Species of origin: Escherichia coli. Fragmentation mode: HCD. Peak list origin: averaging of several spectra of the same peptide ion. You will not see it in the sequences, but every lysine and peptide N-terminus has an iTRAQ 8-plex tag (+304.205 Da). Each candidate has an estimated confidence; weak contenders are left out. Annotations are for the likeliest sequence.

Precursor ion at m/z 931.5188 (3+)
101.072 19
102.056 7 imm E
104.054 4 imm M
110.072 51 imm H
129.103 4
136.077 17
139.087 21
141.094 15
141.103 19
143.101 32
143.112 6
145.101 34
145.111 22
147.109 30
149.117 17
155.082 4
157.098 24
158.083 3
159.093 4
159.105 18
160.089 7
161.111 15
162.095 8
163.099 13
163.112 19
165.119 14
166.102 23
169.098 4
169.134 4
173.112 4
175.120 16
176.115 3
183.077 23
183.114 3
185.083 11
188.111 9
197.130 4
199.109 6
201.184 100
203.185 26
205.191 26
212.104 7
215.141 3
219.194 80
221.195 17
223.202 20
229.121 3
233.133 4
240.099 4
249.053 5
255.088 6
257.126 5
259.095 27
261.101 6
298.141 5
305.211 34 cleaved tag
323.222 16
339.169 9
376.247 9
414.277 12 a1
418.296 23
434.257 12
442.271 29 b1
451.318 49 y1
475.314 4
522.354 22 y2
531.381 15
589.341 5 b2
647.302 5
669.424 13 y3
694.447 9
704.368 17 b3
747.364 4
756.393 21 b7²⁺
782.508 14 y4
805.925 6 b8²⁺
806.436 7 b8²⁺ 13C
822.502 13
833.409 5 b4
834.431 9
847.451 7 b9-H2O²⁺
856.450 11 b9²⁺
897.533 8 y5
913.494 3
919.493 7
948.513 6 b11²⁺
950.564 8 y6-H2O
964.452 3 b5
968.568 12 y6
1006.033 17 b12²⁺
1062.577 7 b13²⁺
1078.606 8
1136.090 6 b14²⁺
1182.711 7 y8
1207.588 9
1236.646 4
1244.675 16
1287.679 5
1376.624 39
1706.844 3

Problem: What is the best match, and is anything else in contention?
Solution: HFDEMKDVTIADLFAK
Posterior probability: 99%
Runners-up: none